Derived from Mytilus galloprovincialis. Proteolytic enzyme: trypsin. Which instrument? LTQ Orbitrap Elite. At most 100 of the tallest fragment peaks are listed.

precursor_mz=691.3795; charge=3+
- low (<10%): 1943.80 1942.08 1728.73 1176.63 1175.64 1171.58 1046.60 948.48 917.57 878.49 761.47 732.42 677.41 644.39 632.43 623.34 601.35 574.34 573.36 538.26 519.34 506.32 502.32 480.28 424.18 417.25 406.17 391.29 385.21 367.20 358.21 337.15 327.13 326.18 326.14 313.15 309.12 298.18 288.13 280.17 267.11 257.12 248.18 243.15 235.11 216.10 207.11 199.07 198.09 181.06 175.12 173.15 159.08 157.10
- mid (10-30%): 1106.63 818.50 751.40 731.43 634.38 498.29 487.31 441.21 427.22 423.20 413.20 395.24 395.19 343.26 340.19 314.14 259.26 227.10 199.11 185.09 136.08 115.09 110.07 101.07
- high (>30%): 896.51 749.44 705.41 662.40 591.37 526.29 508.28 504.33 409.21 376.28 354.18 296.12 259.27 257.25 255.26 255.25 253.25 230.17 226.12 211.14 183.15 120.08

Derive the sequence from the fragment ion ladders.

The precursor at m/z 691.3795 with charge 3+ has a neutral mass of 2071.117 Da.

With water plus a proton (19.018) as the starting point, the y ladder from the C-terminus reads:
y1 376.28: +357.26 = K(+229.16)
y2 504.33: +128.05 = Q
y3 591.37: +87.04 = S
y4 662.40: +71.03 = A
y5 749.44: +87.04 = S
y6 896.51: +147.07 = F
y8 1106.63: +210.12 = a gap that may be L/I + P (this step gives no order)
Last y -> MH+ (whole peptide): 965.49 = a gap (residues unknown)

The b-ion series, read from the N-terminus, with a start of 1.007 (one proton):
b2 211.14: +210.13 = a gap that may be L/I + P (this step gives no order)
b3 340.19: +129.05 = E
b4 427.22: +87.03 = S
b5 526.29: +99.07 = V
b6 623.34: +97.05 = P
b7 751.40: +128.06 = Q
b? 1176.63: +425.23 = a gap (residues unknown)

From b 751.40, y 1106.63 and the neutral mass: 215.10 = a gap that may be N + T, or Q + S (this step gives no order)

Combined: [210.13]ESVPQ[215.10][210.12]FSASQK[+229.1629]. These steps give only the mass of each gap.

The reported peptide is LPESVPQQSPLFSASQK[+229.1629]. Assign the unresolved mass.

LP weighs 210.137, for the gap of 210.13.
QS weighs 215.091, for the gap of 215.10.
PL weighs 210.137, for the gap of 210.12.
Peptide mass: 2071.115 Da (calculated).

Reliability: 99%
Labelled peaks: 101.07 imm(Q), 120.08 imm(F), 157.10 internal SP-CO, 159.08 internal SA, 183.15 a2, 185.09 internal SP, 198.09 internal QS-H2O, 199.11 internal PE-CO, 207.11 internal FS-CO, 211.14 b2, 216.10 internal QS, 226.12 internal PQ, 227.10 internal PE, 230.17 intact tag, 235.11 internal FS, 257.12 internal QQ, 280.17 internal SPL-H2O, 296.12 internal PES-H2O, 298.18 internal SPL, 313.15 internal QSP, 314.14 internal PES, 340.19 b3, 354.18 internal PQQ, 358.21 internal PLF, 376.28 y1, 409.21 b4-H2O, 413.20 internal PESV, 427.22 b4, 441.21 internal PQQS, 487.31 y2-NH3, 498.29 a5, 504.33 y2, 508.28 b5-H2O, 526.29 b5, 538.26 internal PQQSP, 573.36 y3-H2O, 574.34 y3-NH3, 591.37 y3, 623.34 b6, 644.39 y4-H2O, 662.40 y4, 731.43 y5-H2O, 732.42 y5-NH3, 749.44 y5, 751.40 b7, 878.49 y6-H2O, 896.51 y6, 948.48 b9-H2O, 1106.63 y8, 1176.63 b11